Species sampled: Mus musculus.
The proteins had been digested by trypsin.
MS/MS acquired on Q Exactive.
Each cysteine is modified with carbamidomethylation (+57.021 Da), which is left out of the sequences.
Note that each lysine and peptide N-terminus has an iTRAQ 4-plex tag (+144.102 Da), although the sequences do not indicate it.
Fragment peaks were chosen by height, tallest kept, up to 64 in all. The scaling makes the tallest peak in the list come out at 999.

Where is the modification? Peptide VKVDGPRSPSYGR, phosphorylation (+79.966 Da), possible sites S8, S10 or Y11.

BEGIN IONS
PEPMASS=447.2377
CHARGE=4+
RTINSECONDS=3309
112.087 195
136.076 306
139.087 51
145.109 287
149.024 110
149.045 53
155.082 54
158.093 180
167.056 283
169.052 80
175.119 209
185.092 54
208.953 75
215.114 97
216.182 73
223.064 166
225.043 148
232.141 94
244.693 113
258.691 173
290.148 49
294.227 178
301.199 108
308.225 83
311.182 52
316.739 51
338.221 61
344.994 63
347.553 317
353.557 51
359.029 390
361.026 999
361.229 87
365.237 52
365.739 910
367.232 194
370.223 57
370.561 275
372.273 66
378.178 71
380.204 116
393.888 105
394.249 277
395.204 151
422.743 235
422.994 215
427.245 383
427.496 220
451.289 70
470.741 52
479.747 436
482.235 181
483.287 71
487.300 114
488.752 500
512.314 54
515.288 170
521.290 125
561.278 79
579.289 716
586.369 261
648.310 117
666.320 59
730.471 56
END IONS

The modification is placed on S8, which gives VKVDGPRS(ph)PSYGR. When tested against y5++ at 290.148, y4 at 482.235 and y5 at 579.289, the placement at S8 holds and the placement at S10 does not. The observation of y3 at 395.204, y4 at 482.235 and y5 at 579.289 is consistent with S8 and inconsistent with Y11.

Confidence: 99%
Assigned peaks:
  112.087 immonium R-NH3
  136.076 immonium Y
  145.109 whole tag
  155.082 int GP
  158.093 y1-NH3
  175.119 y1
  185.092 int PS
  215.114 y2-NH3
  216.182 a1
  232.141 y2
  258.691 b2++
  290.148 y5++
  308.225 b3++
  311.182 int GPR
  347.553 b7+++
  365.739 b4++
  372.273 int KV
  378.178 y3-NH3
  394.249 b5++
  395.204 y3
  422.743 parent-H3PO4++++
  422.994 parent-H3PO4++++ isotope
  479.747 y9-H3PO4++
  482.235 y4
  487.300 int KVD
  512.314 b7-NH3++
  561.278 y5-H2O
  579.289 y5
  648.310 y6-H3PO4
  730.471 b4